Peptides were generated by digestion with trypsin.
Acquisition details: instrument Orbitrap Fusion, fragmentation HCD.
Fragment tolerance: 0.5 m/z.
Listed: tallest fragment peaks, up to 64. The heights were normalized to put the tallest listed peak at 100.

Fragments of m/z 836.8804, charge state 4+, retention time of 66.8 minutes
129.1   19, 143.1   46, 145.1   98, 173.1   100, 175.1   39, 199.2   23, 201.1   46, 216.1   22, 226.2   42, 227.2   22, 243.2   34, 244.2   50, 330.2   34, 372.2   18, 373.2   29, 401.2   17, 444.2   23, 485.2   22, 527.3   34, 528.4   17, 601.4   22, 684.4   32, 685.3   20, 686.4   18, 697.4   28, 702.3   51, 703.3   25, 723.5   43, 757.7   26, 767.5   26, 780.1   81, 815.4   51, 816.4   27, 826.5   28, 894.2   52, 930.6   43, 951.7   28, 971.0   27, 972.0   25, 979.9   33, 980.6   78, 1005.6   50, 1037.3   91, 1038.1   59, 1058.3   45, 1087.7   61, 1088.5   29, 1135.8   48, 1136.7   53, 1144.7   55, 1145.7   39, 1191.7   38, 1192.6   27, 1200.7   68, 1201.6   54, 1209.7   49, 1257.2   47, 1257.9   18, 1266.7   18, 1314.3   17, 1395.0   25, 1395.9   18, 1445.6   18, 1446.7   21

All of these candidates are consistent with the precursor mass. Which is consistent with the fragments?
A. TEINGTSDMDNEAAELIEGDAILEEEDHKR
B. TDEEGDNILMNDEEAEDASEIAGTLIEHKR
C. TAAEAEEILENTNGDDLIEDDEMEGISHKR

C (TAAEAEEILENTNGDDLIEDDEMEGISHKR). Matched b and y ions per candidate: 4 for A, 2 for B and 23 for C.

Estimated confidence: secure
Peak assignments:
| m/z | ion |
|---|---|
| 173.1 | b2 |
| 145.1 | a2 |
| 1037.3 | y18^2 |
| 780.1 | b15^2 or y13^2 |
| 1087.7 | y19^2 |
| 1144.7 | y20^2 |
| 894.2 | y15^2 or b17^2 |
| 702.3 | b7 |
| 815.4 | b8 |
| 244.2 | b3 |
| 1058.3 | y28^3 |
| 723.5 | y12^2 |
| 226.2 | b3-H2O |
| 175.1 | y1 |
| 527.3 | y4 |
| 979.9 | y17^2 |
| 373.2 | b4 |
| 697.4 | y6 |
| 951.7 | y16^2 |
| 826.5 | y7 |
| 971.0 | y17-H2O^2 |
| 816.4 | b8 iso1 |
| 703.3 | b7 iso1 |
| 444.2 | b5 |
| 601.4 | y10^2 |
| 216.1 | a3 |
| 1445.6 | y12 |